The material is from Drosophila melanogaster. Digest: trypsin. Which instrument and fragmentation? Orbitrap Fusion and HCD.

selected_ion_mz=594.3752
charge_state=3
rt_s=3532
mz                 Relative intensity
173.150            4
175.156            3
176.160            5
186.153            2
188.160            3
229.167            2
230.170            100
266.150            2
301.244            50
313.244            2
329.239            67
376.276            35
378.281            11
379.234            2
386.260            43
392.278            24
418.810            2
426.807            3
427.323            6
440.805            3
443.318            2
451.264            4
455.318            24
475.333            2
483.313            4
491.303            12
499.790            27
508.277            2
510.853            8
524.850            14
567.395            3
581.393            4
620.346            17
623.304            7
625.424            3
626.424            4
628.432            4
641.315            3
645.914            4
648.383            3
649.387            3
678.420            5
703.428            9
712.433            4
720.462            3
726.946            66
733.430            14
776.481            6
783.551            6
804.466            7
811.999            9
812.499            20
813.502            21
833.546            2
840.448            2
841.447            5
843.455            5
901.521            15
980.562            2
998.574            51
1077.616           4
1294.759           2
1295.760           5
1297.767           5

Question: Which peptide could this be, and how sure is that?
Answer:
- [TMT6plex]-VPK[TMT6plex]PPAIEDK[TMT6plex], probability 99%

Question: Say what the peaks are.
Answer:
intact tag 230.17
internal PPA 266.15
a1+ 301.24
b1+ 329.24
y1+ 376.28
internal PPAI 379.23
b3++ 392.28
internal PK[TMT6plex]-CO 427.32
b4++ 440.81
y6++ 451.26
internal PK[TMT6plex] 455.32
y2+ 491.30
y7++ 499.79
internal PPAIE 508.28
b6++ 524.85
b7++ 581.39
y3+ 620.35
internal PPAIED 623.30
b8++ 645.91
y8++ 678.42
b9++ 703.43
internal PK[TMT6plex]PPA 720.46
y9++ 726.95
y4+ 733.43
b3+ 783.55
y5+ 804.47
internal PK[TMT6plex]PPAI 833.55
y6+ 901.52
y7-H2O+ 980.56
y7+ 998.57

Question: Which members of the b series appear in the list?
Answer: b1, b3, b4, b6, b7, b8 and b9.

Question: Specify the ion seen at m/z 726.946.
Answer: The peak at m/z 726.946 belongs to y9++, i.e. the last 9 residues (PKPPAIEDK), charge 2+.

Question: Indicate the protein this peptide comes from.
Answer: Heat shock protein 23 (Hsp23, P02516), residues 143 to 152.